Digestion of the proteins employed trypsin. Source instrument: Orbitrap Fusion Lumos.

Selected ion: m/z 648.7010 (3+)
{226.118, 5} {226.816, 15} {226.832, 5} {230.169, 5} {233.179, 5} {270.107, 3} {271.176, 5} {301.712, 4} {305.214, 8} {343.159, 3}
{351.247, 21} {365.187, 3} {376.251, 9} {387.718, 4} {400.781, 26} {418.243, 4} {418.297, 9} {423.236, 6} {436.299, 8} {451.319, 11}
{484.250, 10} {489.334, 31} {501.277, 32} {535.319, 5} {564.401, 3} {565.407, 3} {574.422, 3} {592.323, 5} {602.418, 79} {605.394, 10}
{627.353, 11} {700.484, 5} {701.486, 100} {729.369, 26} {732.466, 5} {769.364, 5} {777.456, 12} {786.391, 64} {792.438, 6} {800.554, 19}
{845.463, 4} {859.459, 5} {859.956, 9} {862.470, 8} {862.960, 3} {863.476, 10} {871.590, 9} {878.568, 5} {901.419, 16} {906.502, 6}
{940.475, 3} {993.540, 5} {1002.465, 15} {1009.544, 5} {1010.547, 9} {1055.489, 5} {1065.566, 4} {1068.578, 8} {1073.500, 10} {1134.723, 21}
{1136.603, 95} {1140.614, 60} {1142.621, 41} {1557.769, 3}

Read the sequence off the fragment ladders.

Precursor: m/z 648.7010; charge: 3+; neutral mass: 1943.081 Da.

y ladder, read from the C-terminal end, beginning with water plus a proton (19.018):
y 501.277: +482.259 = an open gap
y 729.369: +228.092 = possibly D + L/I, or E + V, or M + P, or N + N (order not shown)
y 786.391: +57.022 = G
y 901.419: +115.028 = D
y 1002.465: +101.046 = T
y 1073.500: +71.035 = A
MH+ - last y ion: 870.59 = an open gap

b fragments, read from the N-terminus, starting with one proton (1.007):
b1 376.251: +375.244 = A with the terminal +304.21
b2 489.334: +113.083 = L/I
b3 602.418: +113.084 = L/I
b4 701.486: +99.068 = V
b5 800.554: +99.068 = V
b6 871.590: +71.036 = A

So far the sequence reads [TMTpro]-ALLVVAATDG<228.092><482.259>, with masses in place of the unread parts. Leu and Ile weigh the same, so both are written L.

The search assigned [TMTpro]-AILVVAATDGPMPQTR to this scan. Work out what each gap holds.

Gap 228.092 -> PM (228.093)
Gap 482.259 -> PQTR (482.260)
The peptide's calculated mass is 1943.083 Da.

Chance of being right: 0.99
Peak identities: 701.486 (b4) | 602.418 (b3) | 786.391 (y7) | 501.277 (y4) | 489.334 (b2) | 729.369 (y6) | 800.554 (b5) | 901.419 (y8) | 1002.465 (y9) | 484.250 (y4-NH3) | 1073.500 (y10) | 871.590 (b6) | 376.251 (b1) | 305.214 (cleaved tag) | 226.118 (PQ internal) | 1055.489 (y10-H2O) | 769.364 (y7-NH3) | 574.422 (a3) | 270.107 (DGP internal) | 365.187 (y6++)